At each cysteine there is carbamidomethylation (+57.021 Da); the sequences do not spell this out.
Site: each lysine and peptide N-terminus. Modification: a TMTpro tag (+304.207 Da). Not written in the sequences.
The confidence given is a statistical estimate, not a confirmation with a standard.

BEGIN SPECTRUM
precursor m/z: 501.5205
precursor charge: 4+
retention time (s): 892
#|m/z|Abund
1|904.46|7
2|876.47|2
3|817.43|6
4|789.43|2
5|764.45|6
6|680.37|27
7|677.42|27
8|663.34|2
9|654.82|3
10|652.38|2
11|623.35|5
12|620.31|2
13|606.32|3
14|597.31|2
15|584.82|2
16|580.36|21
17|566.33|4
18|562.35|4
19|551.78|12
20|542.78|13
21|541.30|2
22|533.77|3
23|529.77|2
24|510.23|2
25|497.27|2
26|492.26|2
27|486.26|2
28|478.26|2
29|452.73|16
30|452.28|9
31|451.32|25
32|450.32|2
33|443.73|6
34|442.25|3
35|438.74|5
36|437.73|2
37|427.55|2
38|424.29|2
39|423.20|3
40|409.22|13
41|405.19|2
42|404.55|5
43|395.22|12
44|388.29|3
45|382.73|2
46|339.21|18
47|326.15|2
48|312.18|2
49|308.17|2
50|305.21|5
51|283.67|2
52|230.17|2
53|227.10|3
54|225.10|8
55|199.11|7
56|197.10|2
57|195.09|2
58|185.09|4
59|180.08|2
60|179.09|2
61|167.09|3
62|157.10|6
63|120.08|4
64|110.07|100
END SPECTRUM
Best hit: FNGGHSPTHSPEK
Confidence in the match: secure
Precursor mass error: +0.6 ppm
Backbone bonds with an ion: 11 of 12
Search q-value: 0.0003
Protein's organism: Homo sapiens
Peak assignments:
immonium H: 110.07
immonium F: 120.08
internal SP-CO: 157.10
internal GH-CO: 167.09
internal SP: 185.09
internal GH: 195.09
internal HS-CO: 197.10
internal PT: 199.11
internal HS: 225.10
internal PE: 227.10
tag ion: 305.21
internal THS: 326.15
y3^2+: 339.21
y4^2+: 382.73
b5^2+: 409.22
internal HSPT: 423.20
a1: 424.29
y5-H2O^2+: 442.25
b6-H2O^2+: 443.73
y1: 451.32
b1: 452.28
b6^2+: 452.73
b7-H2O^2+: 492.26
y7-H2O^2+: 541.30
b8-H2O^2+: 542.78
b8^2+: 551.78
y2-H2O: 562.35
b2: 566.33
y2: 580.36
y8-H2O^2+: 584.82
b3-NH3: 606.32
b9^2+: 620.31
b3: 623.35
a4: 652.38
b10-H2O^2+: 654.82
b4-NH3: 663.34
y3: 677.42
b4: 680.37
y4: 764.45
a5: 789.43
b5: 817.43
a6: 876.47
b6: 904.46

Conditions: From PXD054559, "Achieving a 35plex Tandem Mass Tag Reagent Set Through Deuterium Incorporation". Source species: Homo sapiens. The sample was digested using trypsin. The technique used to fragment the peptides was HCD.